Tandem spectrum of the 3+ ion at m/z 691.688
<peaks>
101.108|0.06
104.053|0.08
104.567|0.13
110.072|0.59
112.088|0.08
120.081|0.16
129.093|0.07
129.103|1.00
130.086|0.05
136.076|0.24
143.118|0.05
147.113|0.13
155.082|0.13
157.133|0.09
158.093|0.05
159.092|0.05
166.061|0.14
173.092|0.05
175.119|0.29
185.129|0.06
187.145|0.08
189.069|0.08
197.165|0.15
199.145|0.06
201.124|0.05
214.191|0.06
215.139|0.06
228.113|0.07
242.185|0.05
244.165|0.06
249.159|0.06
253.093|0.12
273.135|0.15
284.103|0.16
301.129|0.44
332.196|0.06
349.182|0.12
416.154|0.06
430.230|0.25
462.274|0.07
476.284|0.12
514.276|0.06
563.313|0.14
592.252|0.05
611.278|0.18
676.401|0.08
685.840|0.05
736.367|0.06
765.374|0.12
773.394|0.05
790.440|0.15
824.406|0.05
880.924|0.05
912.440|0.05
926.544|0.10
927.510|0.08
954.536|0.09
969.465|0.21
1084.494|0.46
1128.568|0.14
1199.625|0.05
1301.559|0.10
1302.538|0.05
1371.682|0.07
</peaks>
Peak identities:
y1 175.119
y3 349.182
y4 462.274
y5 563.313
y6 676.401
y7 790.440
y8 927.510
y11 1128.568
y12 1199.625
y14++ 685.840
y15++ 736.367
b2 242.185
y1-NH3 158.093
a1 101.108
a2 214.191
imm M 104.053
imm H 110.072
imm R-NH3 112.088
Suggested sequence: KLGMATTGNAGGSHNLTLSSR
Match probability: 99%
Modifications: none
Chemical formula: C84H145N29O30S
Explained intensity: 27%
Precursor neutral mass: 2072.042 Da
Stretches of unproven order: K1-L2, G3-T6, G8-N9, G11-S13

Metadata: The sample derives from Bordetella bronchiseptica. Recorded for this sample: material: cells; medium: Stainer-Scholte medium. The peptides result from digestion with trypsin. Run on Q Exactive.